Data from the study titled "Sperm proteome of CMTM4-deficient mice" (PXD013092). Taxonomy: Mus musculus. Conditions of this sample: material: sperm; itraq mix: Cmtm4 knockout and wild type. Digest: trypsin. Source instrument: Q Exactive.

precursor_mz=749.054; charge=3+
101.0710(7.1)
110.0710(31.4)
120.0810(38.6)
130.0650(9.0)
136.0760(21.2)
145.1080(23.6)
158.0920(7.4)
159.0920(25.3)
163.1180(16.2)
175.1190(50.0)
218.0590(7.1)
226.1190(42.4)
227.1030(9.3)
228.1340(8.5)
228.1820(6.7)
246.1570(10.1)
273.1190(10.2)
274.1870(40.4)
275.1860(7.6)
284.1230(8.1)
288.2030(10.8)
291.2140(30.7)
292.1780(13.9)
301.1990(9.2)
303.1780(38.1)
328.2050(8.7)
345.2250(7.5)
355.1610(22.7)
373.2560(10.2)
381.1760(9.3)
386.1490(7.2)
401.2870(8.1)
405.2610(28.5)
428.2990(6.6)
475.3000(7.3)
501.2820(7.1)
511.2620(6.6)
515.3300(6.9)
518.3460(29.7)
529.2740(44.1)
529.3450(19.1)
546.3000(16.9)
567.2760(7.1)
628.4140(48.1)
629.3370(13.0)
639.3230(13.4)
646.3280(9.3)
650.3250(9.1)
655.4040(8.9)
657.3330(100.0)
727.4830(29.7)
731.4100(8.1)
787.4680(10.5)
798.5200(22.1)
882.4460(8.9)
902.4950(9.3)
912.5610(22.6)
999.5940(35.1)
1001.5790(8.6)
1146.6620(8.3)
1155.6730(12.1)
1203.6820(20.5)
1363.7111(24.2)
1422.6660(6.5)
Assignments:
  175.1190 y1
  288.2030 y2
  401.2870 y3
  529.3450 y4
  628.4140 y5
  727.4830 y6
  798.5200 y7
  912.5610 y8
  999.5940 y9
  1146.6620 y10
  1203.6820 y11
  1363.7111 y12
  303.1780 b2
  529.2740 b4
  657.3330 b5
  882.4460 b7
  158.0920 y1-NH3
  511.2620 b4-H2O
  639.3230 b5-H2O
  275.1860 a2
  501.2820 a4
  629.3370 a5
  218.0590 int C[Carbamidomethyl]G
  226.1190 int QP
  227.1030 int PE
  228.1340 int VQ
  273.1190 int SNA
  355.1610 int PEQ
  386.1490 int PQC[Carbamidomethyl]
  101.0710 immonium Q
  120.0810 immonium F
  145.1080 whole tag
Possible identities:
  [iTRAQ4plex]-GTPEQPQC[Carbamidomethyl]GFSNAVVQILR, 99%
Modified residues: an iTRAQ 4-plex tag on the N-terminus and carbamidomethylation on C8
Formula: C94[13C]3H157N28[15N]O30S
Share of listed intensity explained: 62%
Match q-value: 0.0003
Observed mass: 2244.140 Da
Order not shown by the fragments: G1-T2, P3-E4, P6-Q7